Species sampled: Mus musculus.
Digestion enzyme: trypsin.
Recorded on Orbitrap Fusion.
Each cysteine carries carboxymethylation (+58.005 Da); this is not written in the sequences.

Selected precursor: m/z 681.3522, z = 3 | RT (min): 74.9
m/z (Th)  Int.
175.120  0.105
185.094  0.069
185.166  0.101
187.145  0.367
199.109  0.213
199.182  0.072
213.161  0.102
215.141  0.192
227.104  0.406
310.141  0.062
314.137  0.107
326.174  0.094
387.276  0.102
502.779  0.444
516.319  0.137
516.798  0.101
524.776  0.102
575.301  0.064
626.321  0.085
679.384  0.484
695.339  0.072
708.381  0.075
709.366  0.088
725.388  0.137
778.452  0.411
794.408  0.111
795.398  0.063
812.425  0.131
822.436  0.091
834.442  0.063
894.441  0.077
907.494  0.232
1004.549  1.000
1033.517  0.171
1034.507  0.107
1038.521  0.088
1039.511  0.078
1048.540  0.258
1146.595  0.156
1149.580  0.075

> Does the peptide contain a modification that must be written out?
No modification to report.

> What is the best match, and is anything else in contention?
GPTEQLVSPEPEVYEIVR
How sure: confident

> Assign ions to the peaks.
175.120 (y1), 387.276 (y3), 516.319 (y4), 679.384 (y5), 778.452 (y6), 907.494 (y7), 1004.549 (y8), 502.779 (y8++), 626.321 (b6), 725.388 (b7), 812.425 (b8), 1038.521 (b10), 794.408 (b8-H2O), 795.398 (b8-NH3), 185.094 (int(SP)), 185.166 (int(LV-CO)), 199.109 (int(PT)), 213.161 (int(LV)), 227.104 (int(PE)), 314.137 (int(SPE)), 326.174 (int(PEV))

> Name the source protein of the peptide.
Protein phosphatase 1B (Ppm1b, P36993), residues 214 to 231.

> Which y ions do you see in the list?
y1, y3, y4, y5, y6, y7 and y8.

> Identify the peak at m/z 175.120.
It is y1 at m/z 175.120: the last residue (R), charge 1+.

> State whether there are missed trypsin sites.
There are none.